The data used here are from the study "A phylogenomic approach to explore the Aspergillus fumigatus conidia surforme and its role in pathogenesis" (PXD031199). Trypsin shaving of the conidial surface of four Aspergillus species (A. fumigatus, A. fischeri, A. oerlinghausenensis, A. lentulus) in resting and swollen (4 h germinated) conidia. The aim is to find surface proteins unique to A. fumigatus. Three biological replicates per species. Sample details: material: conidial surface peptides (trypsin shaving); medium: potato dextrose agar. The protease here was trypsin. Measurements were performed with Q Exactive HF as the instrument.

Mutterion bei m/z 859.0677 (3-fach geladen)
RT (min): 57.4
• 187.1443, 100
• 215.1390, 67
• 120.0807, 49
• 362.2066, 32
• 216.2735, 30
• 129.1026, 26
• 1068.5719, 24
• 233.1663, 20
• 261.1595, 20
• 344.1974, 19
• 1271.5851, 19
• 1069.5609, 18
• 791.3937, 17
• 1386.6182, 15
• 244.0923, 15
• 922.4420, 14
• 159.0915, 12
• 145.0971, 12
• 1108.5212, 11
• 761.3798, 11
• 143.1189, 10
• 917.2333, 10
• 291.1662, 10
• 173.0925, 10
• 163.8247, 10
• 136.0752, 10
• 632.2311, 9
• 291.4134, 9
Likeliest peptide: TIFLTAGDAGNGADYWMSRQEGSK (90%)
PTMs: none | Molecular formula: C111H167N31O38S | Calculated monoisotopic mass: 2574.1809 Da | Mass error: +0.1 ppm | Bond coverage: 8 of 23 | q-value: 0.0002
Ion assignments: 120.08 = imm F | 129.10 = y1-H2O+ | 136.08 = imm Y | 145.10 = int(TA-CO) | 159.09 = imm W | 173.09 = int(TA) | 187.14 = a2+ | 215.14 = b2+ | 233.17 = int(IF-CO) | 244.09 = int(AGD) | 261.16 = int(IF) | 291.17 = y3+ | 344.20 = b3-H2O+ | 362.21 = b3+ | 791.39 = y7+ | 922.44 = y8+ | 1108.52 = y9+ | 1271.59 = y10+ | 1386.62 = y11+